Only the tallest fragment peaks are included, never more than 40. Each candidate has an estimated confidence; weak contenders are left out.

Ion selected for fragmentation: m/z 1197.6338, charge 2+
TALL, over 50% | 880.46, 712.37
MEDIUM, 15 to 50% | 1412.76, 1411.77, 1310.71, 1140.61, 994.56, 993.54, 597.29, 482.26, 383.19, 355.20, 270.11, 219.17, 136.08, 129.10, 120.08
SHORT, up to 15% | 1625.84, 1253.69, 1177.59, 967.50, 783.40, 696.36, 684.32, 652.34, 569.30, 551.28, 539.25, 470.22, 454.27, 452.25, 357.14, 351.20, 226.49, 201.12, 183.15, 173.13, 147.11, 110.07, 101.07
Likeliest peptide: SLSPGDIVDVTGIFLPAPYTGFK 99%
Chemical formula: C113H172N24O33
Precursor error: +0.5 ppm
Share of listed intensity explained: 76%
Cleavages seen: 13 of 22
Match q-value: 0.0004
Protein: DNA replication licensing factor MCM7 (MCM7, P38132)
Residues: 342-364
Organism: Saccharomyces cerevisiae
Neutral mass: 2393.253 Da
Peak identities:
ion	m/z
imm. F	120.08
y1-H2O	129.10
imm. Y	136.08
y1	147.11
a2	173.13
b2	201.12
int. PGD	270.11
y3	351.20
int. LSPG	355.20
int. PGDI	383.19
y4	452.25
int. PGDIV	482.26
b6-H2O	539.25
int. PGDIVD	597.29
b7-H2O	652.34
y6	712.37
y7	783.40
y8	880.46
y9	993.54
y10	1140.61
y11	1253.69
y12	1310.71
y13	1411.77
y15	1625.84

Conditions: The sample material stems from Saccharomyces cerevisiae. The study asks which proteins partner with the F-box protein Dia2 of the SCF-Dia2 ubiquitin ligase in budding yeast, and which partners depend on the Dia2 TPR domain. Protein A-tagged Dia2 or Dia2∆TPR was immunoprecipitated from S-phase cell extracts. Controls were TAP tag alone and TAP-tagged Sld5 of the CMG helicase. Experimental condition: strain: W303 background; material: cell extract immunoprecipitate; time: mid S-phase; extract: IgG immunoprecipitation, gel lane cut into 40 slices. Protein digestion was performed with trypsin. Data acquired on Orbitrap Exploris 480.